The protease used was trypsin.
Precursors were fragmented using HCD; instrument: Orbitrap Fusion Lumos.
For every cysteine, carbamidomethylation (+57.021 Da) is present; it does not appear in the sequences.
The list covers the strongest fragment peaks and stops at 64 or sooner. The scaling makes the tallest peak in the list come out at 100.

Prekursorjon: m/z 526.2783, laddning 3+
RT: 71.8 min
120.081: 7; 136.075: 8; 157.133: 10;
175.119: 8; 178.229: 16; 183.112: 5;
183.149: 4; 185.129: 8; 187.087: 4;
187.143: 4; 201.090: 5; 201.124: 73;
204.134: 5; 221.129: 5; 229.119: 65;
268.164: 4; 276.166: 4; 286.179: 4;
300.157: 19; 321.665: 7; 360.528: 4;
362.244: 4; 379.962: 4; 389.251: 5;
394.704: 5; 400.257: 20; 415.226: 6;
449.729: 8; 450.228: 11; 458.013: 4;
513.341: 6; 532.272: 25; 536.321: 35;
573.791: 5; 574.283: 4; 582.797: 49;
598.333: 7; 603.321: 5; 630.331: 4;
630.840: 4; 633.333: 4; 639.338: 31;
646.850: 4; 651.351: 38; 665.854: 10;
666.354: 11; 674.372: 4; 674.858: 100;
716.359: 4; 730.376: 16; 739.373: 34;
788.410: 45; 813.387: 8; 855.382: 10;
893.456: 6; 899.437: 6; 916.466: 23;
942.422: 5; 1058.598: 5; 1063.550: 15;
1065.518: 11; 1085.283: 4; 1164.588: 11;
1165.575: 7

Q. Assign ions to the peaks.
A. 120.08 imm(F) | 157.13 internal-AL-CO | 175.12 y1+ | 185.13 internal-AL | 201.09 internal-EA | 201.12 a2+ | 229.12 b2+ | 276.17 y2+ | 286.18 internal-ALT | 300.16 b3+ | 389.25 y3+ | 394.70 y6++ | 449.73 y7-H2O++ | 450.23 y7-NH3++ | 532.27 y8++ | 536.32 y4+ | 573.79 y9-H2O++ | 574.28 y9-NH3++ | 582.80 y9++ | 630.33 y10-H2O++ | 633.33 y5-H2O+ | 639.34 y10++ | 651.35 y5+ | 665.85 y11-H2O++ | 666.35 y11-H2O++ iso1 | 674.86 y11++ | 730.38 y12-H2O++ | 739.37 y12++ | 788.41 y6+ | 899.44 y7-NH3+ | 916.47 y7+ | 1063.55 y8+ | 1164.59 y9+

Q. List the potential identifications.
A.
#1 VEALTFQHN(+0.98)FLTR, 99%

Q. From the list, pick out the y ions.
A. y1, y2, y3, y4, y5, y6, y7, y8, y9, y10, y11 and y12.

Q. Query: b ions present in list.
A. b2 and b3.